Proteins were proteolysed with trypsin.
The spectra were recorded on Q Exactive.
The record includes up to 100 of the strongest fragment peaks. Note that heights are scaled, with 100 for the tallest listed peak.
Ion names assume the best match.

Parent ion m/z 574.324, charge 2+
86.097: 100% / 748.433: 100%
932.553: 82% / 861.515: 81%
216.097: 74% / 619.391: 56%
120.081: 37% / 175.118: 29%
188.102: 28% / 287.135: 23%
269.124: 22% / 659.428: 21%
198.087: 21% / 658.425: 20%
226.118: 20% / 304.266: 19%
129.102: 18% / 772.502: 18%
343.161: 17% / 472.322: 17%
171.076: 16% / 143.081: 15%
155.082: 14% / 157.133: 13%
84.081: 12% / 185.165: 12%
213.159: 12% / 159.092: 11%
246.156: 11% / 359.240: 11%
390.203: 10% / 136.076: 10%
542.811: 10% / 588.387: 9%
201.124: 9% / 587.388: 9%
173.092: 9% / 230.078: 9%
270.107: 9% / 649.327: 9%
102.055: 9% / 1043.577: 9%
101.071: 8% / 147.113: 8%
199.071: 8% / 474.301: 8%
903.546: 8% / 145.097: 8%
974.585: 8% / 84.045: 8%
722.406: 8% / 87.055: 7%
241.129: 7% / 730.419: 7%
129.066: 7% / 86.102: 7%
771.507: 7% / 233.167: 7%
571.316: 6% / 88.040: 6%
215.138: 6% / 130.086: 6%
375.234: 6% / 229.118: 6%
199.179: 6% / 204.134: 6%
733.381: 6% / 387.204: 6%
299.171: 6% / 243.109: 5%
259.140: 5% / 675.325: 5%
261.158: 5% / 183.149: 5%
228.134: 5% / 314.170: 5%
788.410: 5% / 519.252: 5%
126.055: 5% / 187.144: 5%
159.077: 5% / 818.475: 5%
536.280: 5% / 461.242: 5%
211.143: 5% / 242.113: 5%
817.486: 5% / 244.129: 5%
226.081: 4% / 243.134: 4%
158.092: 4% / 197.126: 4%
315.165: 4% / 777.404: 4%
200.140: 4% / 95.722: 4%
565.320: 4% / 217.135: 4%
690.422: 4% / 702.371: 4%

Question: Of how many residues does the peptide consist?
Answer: The peptide has 10 residues.

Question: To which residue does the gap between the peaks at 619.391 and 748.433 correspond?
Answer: Observed difference: 129.042. Matching residue: glutamate (E). Residue mass: 129.043.

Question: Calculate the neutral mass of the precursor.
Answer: Mass (neutral) 1146.633 Da, computed as (m/z − 1.00728) × 2.

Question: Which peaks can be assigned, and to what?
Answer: y1 (175.118), y2 (246.156), y3 (359.240), y4 (472.322), y5 (619.391), y6 (748.433), y7 (861.515), y8 (932.553), b2 (216.097), b3 (287.135), y1-NH3 (158.092), y6-H2O (730.419), b2-H2O (198.087), b2-NH3 (199.071), b3-H2O (269.124), b3-NH3 (270.107), a1 (87.055), a2 (188.102), a3 (259.140), p-H2O++ (565.320), int TA-CO (145.097), int TA-H2O (155.082), int TA (173.092), int IE-CO (215.138), int FL-CO (233.167), int IE (243.134), int FL (261.158), int AIE (314.170), int IEF (390.203), int AIEF (461.242), imm E-H2O (84.045), imm L/I (86.097), imm E (102.055), imm F (120.081)

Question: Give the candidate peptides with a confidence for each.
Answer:
  NTAIEFLLAR, probability 0.99

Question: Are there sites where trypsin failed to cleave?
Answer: The peptide contains none.

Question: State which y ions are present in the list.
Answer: y1, y2, y3, y4, y5, y6, y7 and y8.